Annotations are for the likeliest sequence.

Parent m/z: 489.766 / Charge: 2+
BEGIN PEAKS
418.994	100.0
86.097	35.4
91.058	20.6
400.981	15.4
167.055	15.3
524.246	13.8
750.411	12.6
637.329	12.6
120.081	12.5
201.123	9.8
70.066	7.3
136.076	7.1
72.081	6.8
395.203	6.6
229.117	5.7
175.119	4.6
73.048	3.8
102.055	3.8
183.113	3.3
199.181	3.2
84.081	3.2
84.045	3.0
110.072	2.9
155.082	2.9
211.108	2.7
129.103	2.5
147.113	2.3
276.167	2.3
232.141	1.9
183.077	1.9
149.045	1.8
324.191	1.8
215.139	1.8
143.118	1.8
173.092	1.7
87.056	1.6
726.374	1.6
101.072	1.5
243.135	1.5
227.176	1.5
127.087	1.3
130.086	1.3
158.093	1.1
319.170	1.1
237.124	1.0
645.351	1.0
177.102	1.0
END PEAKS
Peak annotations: y1 +R 175.119 | y2 +G 232.141 | y3 +Y 395.203 | y4 +E 524.246 | y5 +L 637.329 | y5(2+) 319.170 | y6 +L 750.411 | b2 +EV 229.117 | y1-NH3 158.093 | b2-H2O 211.108 | b3-H2O 324.191 | a1 102.055 | a2 201.123 | imm V 72.081 | imm E-H2O 84.045 | imm L/I 86.097 | imm Y 136.076
Best match: EVLLEYGR - 99%
Molecular formula: C44H71N11O14; Calculated monoisotopic mass: 977.5182 Da; Intensity explained: 37%; Cleavages seen: 6 of 7; Order not shown by the fragments: E1-V2

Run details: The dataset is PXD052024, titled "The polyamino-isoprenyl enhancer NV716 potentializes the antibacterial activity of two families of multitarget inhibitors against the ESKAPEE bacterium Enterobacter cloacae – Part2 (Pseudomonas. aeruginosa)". The origin of the sample is Pseudomonas aeruginosa BWHPSA046. The sample was digested using trypsin. The instrument was Q Exactive Plus. Charge deconvolution was applied to those fragments whose charge was readable.